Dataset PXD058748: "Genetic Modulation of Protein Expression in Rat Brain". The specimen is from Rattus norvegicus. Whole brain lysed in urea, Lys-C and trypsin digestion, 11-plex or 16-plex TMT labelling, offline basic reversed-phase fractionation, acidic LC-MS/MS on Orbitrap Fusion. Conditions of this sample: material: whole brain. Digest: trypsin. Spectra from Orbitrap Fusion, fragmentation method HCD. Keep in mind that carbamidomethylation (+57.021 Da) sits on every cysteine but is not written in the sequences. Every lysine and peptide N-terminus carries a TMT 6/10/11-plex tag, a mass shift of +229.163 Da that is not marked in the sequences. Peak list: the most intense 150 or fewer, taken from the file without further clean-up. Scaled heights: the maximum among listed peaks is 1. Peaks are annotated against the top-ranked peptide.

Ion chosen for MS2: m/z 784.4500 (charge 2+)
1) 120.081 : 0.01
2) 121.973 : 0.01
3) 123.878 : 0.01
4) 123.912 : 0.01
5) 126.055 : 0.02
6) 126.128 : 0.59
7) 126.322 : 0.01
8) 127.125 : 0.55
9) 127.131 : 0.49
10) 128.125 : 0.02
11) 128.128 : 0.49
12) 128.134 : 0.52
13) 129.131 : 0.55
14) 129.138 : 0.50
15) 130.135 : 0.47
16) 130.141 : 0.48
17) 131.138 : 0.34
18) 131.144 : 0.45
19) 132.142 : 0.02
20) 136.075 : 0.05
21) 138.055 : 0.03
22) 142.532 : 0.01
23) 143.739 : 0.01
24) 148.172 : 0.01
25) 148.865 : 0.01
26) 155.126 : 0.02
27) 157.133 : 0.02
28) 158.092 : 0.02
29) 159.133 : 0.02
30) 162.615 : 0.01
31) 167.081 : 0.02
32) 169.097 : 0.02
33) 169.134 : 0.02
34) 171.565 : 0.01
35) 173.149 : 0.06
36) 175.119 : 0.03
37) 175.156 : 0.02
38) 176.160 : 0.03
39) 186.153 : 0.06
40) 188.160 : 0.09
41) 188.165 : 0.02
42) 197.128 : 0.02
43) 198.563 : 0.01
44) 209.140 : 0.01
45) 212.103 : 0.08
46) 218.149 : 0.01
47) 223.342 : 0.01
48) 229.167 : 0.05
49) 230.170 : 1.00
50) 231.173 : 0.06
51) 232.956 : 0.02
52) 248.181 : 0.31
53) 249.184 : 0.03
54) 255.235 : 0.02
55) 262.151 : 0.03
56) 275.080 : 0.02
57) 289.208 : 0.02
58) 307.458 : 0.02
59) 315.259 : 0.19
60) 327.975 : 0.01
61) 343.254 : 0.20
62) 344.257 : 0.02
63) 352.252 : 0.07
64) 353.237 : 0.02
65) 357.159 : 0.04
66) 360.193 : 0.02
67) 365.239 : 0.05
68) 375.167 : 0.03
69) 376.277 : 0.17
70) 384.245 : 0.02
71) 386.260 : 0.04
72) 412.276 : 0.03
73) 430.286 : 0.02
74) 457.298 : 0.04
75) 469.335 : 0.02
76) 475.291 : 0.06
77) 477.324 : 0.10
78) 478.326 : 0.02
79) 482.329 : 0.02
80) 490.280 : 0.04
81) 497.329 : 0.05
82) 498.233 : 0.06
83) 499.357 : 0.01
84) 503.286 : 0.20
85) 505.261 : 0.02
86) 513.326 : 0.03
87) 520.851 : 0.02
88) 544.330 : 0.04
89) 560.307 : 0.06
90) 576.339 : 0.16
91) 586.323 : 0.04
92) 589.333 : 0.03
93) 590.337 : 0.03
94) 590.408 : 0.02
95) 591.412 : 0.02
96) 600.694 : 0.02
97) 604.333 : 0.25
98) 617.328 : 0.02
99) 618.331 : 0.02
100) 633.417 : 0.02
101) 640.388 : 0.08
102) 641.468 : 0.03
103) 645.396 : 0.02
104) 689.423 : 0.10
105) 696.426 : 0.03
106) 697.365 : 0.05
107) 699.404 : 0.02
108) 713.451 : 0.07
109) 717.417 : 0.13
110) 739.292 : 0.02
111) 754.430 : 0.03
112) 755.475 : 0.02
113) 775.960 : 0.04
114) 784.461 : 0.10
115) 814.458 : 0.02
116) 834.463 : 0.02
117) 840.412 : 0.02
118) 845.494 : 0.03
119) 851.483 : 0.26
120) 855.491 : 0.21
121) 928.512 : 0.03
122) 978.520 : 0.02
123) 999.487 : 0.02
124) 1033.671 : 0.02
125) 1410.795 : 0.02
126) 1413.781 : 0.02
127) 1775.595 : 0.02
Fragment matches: 376.28 -> y1 +K, 477.32 -> y2 +T, 640.39 -> y3 +Y, 754.43 -> y4 +N, 851.48 -> y5 +P, 343.25 -> b1 +L, 503.29 -> b2 +C, 604.33 -> b3 +T, 717.42 -> b4 +L, 928.51 -> b6 +PN, 834.46 -> y5-NH3, 586.32 -> b3-H2O, 699.40 -> b4-H2O, 315.26 -> a1, 475.29 -> a2, 576.34 -> a3, 689.42 -> a4, 357.16 -> CTL-H2O internal, 375.17 -> CTL internal, 136.08 -> imm(Y), 230.17 -> whole tag, 126.13 -> reporter, 127.13 -> reporter, 127.13 -> reporter, 128.13 -> reporter, 128.13 -> reporter, 128.13 -> reporter, 129.13 -> reporter, 129.14 -> reporter, 130.14 -> reporter, 130.14 -> reporter, 131.14 -> reporter, 131.14 -> reporter, 132.14 -> reporter isotope, 231.17 -> whole tag isotope, 344.26 -> b1 isotope, 478.33 -> y2 isotope
Candidate sequences:
1) LCTLPNYTK (prob. 99%)
Calculated mass: 1566.8845 Da
Error: +0.6 ppm
Explained intensity: 75%
Backbone bonds with an ion: 8 of 8
Neutral mass: 1566.885 Da
Order not shown by the fragments: none